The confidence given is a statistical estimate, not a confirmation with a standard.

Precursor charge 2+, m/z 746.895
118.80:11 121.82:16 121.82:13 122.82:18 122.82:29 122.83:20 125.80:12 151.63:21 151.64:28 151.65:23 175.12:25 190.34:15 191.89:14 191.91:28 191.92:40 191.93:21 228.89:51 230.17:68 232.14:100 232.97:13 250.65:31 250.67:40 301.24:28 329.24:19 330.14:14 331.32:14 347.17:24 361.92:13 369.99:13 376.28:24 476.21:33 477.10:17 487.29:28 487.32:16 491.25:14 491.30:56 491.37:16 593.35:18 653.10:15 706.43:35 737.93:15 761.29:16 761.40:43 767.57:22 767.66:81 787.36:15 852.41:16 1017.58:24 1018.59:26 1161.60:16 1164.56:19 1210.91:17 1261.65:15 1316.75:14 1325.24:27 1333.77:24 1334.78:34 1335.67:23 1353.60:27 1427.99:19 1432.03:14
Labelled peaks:
175.12	y1 +R
232.14	y2 +G
347.17	y3 +N[Deamidated]
476.21	y4 +E
787.36	y7 +PVD
1164.56	y10 +TYL
329.24	b1 +[TMT6plex]-V
593.35	b3 +TY
706.43	b4 +L
1017.58	b7 +PVD
1261.65	b9 +EN[Deamidated]
330.14	y3-17
301.24	a1
230.17	cleaved tag
1018.59	b7 isotope
Best candidate: [TMT6plex]-VTYLPVDEN[Deamidated]GR (99%)
Elemental formula: C63[13C]4H106N15[15N]O22; Monoisotopic mass: 1491.7772 Da; Matched intensity: 30%; Bonds covered: 7 of 10; Precursor neutral mass: 1491.775 Da; Residues whose order the peaks leave open: T2-Y3, P5-D7

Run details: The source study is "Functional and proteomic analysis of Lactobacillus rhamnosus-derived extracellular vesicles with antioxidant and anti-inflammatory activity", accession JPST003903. Sampled organism(s): Lacticaseibacillus rhamnosus. Sample details: strain: BS-Pro-8 (KCTC 15876BP); material: bacterial vesicles (extracellular vesicles and cell-derived vesicles, pooled); method: TMT 6-plex, nano-LC C18, Orbitrap Exploris 480; tmt channels: extracellular vesicles and cell-derived vesicles. Digested with trypsin. Fragmentation technique: HCD.